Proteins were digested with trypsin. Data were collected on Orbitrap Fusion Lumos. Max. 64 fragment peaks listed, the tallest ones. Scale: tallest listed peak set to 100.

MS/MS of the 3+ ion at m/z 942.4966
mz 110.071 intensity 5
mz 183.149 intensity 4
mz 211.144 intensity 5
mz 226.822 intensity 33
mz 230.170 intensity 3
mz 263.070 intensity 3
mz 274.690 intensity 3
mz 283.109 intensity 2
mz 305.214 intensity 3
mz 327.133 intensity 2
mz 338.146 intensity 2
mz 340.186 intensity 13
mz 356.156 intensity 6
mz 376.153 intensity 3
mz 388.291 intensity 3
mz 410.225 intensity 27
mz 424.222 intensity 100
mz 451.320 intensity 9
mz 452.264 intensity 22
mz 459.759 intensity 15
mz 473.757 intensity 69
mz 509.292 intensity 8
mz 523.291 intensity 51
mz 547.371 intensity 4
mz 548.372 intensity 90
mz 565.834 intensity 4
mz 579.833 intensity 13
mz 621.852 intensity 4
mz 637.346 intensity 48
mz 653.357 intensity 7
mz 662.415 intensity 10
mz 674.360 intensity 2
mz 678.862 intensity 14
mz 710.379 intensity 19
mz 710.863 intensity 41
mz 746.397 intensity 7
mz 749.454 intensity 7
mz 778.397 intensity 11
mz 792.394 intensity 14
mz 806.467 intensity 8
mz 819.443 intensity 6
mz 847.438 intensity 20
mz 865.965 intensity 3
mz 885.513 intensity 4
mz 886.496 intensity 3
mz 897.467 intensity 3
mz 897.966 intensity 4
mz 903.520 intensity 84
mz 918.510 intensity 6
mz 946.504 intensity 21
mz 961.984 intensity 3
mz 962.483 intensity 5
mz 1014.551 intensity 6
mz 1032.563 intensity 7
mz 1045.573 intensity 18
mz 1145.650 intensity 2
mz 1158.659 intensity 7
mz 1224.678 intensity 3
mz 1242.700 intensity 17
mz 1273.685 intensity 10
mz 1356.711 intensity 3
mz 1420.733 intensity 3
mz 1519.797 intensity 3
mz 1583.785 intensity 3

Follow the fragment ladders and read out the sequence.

From precursor m/z 942.4966 and charge 3+, the neutral mass comes to 2824.468 Da.

y series | from C-terminus | start H2O + H+ (19.018):
y1 451.320: +432.302 = K(+304.21)
y2 548.372: +97.052 = P
y3 662.415: +114.043 = N
y4 749.454: +87.039 = S
y5 806.467: +57.013 = G
y6 903.520: +97.053 = P
y7 1032.563: +129.043 = E
y8 1145.650: +113.087 = L/I
y9 1242.700: +97.050 = P
Intact peptide (MH+) less the final y ion: 1582.78 = a stretch of undetermined residues

b ladder from the N-terminus, baseline proton = 1.007:
b? 653.357: +652.350 = a stretch of undetermined residues
b? 710.379: +57.022 = G
b? 847.438: +137.059 = H
b? 946.504: +99.066 = V
b? 1045.573: +99.069 = V
b? 1158.659: +113.086 = L/I
b? 1273.685: +115.026 = D
b? 1583.785: +310.100 = a mass that would fit M(+15.99) + Y

Combined: <652.350>GHVVLD<310.100>PLEPGSNPK[TMTpro]. These steps give only the mass of each gap. Any L could be I.

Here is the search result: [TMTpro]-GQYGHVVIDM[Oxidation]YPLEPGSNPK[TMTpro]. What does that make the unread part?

652.350: [TMTpro]-GQY, 652.351 by calculation
310.100: M[Oxidation]Y, 310.099 by calculation
Peptide mass: 2824.471 Da (calculated).

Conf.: confident
Interpreted peaks: 451.320 is y1, 548.372 is y2, 274.690 is y2++, 662.415 is y3, 749.454 is y4, 806.467 is y5, 903.520 is y6, 452.264 is y6++, 1032.563 is y7, 1145.650 is y8, 1242.700 is y9, 621.852 is y9++, 653.357 is b3, 710.379 is b4, 847.438 is b5, 424.222 is b5++, 946.504 is b6, 473.757 is b6++, 1045.573 is b7, 523.291 is b7++, 1158.659 is b8, 579.833 is b8++, 1273.685 is b9, 637.346 is b9++, 710.863 is b10++, 1583.785 is b11, 792.394 is b11++, 897.467 is b13++, 961.984 is b14++, 885.513 is y6-H2O, 886.496 is y6-NH3, 1014.551 is y7-H2O, 819.443 is a5, 918.510 is a6, 183.149 is int(PL-CO), 211.144 is int(PL), 263.070 is int(DM[Oxidation]), 340.186 is int(PLE), 356.156 is int(PGSN), 376.153 is int(IDM[Oxidation]), 110.071 is immonium H, 305.214 is intact tag, 897.966 is b13++ isotope, 962.483 is b14++ isotope